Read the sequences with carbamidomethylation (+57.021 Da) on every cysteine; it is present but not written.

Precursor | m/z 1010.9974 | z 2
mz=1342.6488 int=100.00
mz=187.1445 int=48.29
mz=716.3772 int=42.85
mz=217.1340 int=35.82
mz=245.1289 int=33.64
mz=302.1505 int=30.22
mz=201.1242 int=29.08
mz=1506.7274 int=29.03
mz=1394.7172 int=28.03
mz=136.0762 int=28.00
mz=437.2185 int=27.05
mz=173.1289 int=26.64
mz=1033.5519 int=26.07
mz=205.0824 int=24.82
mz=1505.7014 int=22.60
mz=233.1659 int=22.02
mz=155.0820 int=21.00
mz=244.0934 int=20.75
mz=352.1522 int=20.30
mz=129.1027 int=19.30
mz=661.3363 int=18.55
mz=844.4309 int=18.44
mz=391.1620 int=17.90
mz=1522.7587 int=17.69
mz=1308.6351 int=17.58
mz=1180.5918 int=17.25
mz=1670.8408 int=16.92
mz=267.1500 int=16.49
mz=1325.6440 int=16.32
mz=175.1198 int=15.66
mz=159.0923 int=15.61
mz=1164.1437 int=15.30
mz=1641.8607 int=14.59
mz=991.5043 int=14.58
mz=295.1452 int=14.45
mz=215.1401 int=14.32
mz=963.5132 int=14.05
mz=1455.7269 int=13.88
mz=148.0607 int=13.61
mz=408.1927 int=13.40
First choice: TLGPFYPSRLFDQFFGE
ID confidence: 99%
Calculated monoisotopic mass: 2019.9731 Da | Precursor error: +3.6 ppm | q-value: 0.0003 | From protein: Alpha-crystallin A chain (CRYAA, P02489) | Peptide ends: one end was not made by the enzyme | Order not shown by the fragments: T1-L2, G3-F5, P7-D12
Assigned peaks: 136.0762 (imm Y), 148.0607 (y1), 187.1445 (a2), 205.0824 (y2), 215.1401 (b2), 302.1505 (GPF internal), 352.1522 (y3), 391.1620 (FDQ internal), 408.1927 (PFY internal), 661.3363 (b6-H2O), 716.3772 (PSRLFD internal), 1342.6488 (y11), 1394.7172 (b12), 1505.7014 (y12), 1522.7587 (b13)

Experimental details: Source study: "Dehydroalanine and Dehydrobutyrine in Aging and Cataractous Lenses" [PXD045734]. The sample was obtained from Homo sapiens. Lens regions homogenized and split into water-soluble, urea-soluble and urea-insoluble fractions; reduced, alkylated, trypsin-digested, STAGE-tip cleaned; nanoLC C18 90-min gradient, Q Exactive Plus, data-dependent HCD MS/MS. Conditions of this sample: material: lens fiber cells; extract: urea-insoluble fraction; lens region: inner nucleus. Digestion was done with trypsin. The technique used to fragment the peptides was HCD.